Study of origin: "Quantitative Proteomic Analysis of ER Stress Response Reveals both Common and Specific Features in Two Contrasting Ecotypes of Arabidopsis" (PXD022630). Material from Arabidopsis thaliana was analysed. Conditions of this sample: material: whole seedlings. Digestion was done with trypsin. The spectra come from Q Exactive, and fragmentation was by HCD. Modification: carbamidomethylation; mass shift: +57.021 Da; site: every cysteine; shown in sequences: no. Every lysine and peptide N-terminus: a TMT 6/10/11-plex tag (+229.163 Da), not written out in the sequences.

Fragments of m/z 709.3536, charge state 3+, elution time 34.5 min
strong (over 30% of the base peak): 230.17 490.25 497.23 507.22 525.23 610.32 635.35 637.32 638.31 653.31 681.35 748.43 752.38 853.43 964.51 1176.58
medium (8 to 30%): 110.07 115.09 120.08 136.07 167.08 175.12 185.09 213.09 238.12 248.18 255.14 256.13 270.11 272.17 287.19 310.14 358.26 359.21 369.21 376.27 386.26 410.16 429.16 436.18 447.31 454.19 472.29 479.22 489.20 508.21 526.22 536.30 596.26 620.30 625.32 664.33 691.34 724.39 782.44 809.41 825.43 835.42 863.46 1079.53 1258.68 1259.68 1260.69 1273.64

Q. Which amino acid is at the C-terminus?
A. Arginine, symbol R.

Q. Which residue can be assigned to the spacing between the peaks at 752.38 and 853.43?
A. Observed 101.05, residue mass 101.05, matched to threonine (T).

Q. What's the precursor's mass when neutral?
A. 2125.039 Da; that is (m/z − 1.00728) times 3.

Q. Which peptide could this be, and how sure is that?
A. EMYVTPPDTDIYSIPR (prob. 0.90)

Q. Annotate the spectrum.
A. b3 = 653.31; whole tag = 230.17; b4 = 752.38; y10 = 1176.58; b2 = 490.25; y5 = 635.35; y6 = 748.43; b5 = 853.43; y11(2+) = 637.32; y8 = 964.51; Imm-Y = 136.07; y9 = 1079.53; b1 = 359.21; a3 = 625.32; y2 = 272.17; int. PPDTD = 526.22; b5-H2O = 835.42; y2-NH3 = 255.14; int. PD = 213.09; int. PDTD = 429.16; a4 = 724.39; y4 = 472.29; y11 = 1273.64; y7 = 863.46; y1 = 175.12; int. PD-CO = 185.09; int. PPD = 310.14; a5 = 825.43

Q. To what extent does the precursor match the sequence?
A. Calc. m/z 709.3608, error -10.1 ppm.